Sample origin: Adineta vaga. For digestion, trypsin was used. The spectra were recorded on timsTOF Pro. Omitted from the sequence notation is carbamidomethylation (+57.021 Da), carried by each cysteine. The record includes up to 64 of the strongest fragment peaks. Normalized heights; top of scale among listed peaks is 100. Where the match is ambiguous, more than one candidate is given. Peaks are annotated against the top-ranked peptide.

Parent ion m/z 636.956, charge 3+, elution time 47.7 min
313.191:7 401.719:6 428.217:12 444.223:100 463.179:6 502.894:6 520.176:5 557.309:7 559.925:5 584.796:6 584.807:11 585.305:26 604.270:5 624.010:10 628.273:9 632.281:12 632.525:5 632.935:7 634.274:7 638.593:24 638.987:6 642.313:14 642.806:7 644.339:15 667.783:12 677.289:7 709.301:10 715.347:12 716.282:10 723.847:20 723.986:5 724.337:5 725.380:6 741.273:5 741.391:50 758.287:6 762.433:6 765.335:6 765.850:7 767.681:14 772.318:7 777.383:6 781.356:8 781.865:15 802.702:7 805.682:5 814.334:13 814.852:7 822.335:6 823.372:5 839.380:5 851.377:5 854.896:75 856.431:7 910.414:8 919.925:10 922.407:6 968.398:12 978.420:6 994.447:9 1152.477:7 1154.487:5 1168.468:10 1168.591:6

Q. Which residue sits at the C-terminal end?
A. R = arginine.

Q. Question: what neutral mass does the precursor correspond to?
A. Computed: 1907.846 Da. Method: (m/z − 1.00728) × 3.

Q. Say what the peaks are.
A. y4 = 444.22 | y5 = 557.31 | y6 = 644.34 | y7 = 741.39 | y8 = 856.43 | y11 = 1168.59 | y11²⁺ = 584.80 | y12²⁺ = 642.31 | y13²⁺ = 723.85 | y14²⁺ = 781.36 | y15²⁺ = 854.90 | b4 = 463.18 | b6 = 741.27 | b10 = 1168.47 | b14²⁺ = 781.87 | y8-NH3 = 839.38 | y13-NH3²⁺ = 715.35 | y16-H2O²⁺ = 910.41 | b12-H2O²⁺ = 667.78 | internal DPSK = 428.22

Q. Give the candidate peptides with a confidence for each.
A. AEFDYDPSKDPSIPGDR
Posterior probability: 0.99

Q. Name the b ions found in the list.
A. b4, b6, b10 and b14.